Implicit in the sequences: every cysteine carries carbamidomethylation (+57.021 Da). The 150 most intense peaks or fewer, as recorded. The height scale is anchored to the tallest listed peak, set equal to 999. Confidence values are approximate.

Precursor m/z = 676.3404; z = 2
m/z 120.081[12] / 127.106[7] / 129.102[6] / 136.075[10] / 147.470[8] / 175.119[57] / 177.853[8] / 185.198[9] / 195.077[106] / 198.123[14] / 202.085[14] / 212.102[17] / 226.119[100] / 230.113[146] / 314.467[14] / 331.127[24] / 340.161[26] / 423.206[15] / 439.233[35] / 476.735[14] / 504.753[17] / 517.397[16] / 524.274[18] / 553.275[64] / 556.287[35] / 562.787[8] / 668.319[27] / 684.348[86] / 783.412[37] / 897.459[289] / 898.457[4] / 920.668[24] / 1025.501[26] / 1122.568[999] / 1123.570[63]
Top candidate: TQPQNVQAFYR
Confidence: 99%
Not ruled out: -
Modified residues: none | Chemical formula: C60H90N18O18 | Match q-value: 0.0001 | Precursor neutral mass: 1350.666 Da | Stretches of unproven order: T1-Q2, A8-Y10
Assignments: 175.119 y1; 556.287 y4; 684.348 y5; 783.412 y6; 897.459 y7; 1025.501 y8; 1122.568 y9; 230.113 b2; 504.753 y8-NH3^2+; 553.275 y9-NH3^2+; 212.102 b2-H2O; 198.123 int. QP-CO; 226.119 int. QP; 340.161 int. PQN; 120.081 F immonium; 136.075 Y immonium; 898.457 y7 13C; 1123.570 y9 13C

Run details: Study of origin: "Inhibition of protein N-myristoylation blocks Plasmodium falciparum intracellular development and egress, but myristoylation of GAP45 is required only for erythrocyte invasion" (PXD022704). Taxonomy: Plasmodium falciparum 3D7. The protease used was trypsin. Analysis was carried out on Q Exactive.